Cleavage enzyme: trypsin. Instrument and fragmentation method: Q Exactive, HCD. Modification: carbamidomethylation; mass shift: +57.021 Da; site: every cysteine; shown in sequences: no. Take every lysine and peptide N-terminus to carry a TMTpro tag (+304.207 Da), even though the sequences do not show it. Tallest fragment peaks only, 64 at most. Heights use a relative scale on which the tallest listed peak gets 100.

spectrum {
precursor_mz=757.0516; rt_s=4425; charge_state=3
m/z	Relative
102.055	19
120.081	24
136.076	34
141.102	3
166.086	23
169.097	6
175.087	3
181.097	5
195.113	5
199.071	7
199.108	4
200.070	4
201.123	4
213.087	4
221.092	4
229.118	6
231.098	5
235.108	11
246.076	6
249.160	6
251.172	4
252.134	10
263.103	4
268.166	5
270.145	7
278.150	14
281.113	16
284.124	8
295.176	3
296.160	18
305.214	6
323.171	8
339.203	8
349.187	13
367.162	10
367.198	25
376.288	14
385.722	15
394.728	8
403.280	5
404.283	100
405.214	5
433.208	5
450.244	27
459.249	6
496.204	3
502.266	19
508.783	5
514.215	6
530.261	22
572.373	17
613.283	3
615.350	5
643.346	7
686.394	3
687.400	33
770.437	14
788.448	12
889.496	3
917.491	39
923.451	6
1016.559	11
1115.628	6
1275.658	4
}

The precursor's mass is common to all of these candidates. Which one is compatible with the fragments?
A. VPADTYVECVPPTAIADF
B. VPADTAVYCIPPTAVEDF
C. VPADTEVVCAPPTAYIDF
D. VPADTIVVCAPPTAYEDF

The answer is C. Count of matched b and y ions: 6 for A, 6 for B, 11 for C and 6 for D.

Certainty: 0.99
Assignments:
y(1) +F: 166.086
y(2) +D: 281.113
y(8): 923.451
b(1) +V: 404.283
b(3) +PA: 572.373
b(4) +D: 687.400
b(5) +T: 788.448
b(6) +E: 917.491
b(7) +V: 1016.559
b(8) +V: 1115.628
b(9) +C: 1275.658
y(2)-H2O: 263.103
b(5)-H2O: 770.437
a(1): 376.288
a(6): 889.496
internal PA-CO: 141.102
internal PA: 169.097
internal PT-H2O: 181.097
internal PP: 195.113
internal PT: 199.108
internal EV-CO: 201.123
internal TE-H2O: 213.087
internal EV: 229.118
internal TE: 231.098
internal AY: 235.108
internal PTA-H2O: 252.134
internal PTA: 270.145
internal PPT-H2O: 278.150
internal PAD: 284.124
internal PPT: 296.160
internal APPT: 367.198
internal PTAY: 433.208
internal PADTE: 514.215
internal PPTAY: 530.261
internal PADTEV: 613.283
internal PPTAYI: 643.346
immonium E: 102.055
immonium F: 120.081
immonium Y: 136.076
cleaved tag: 305.214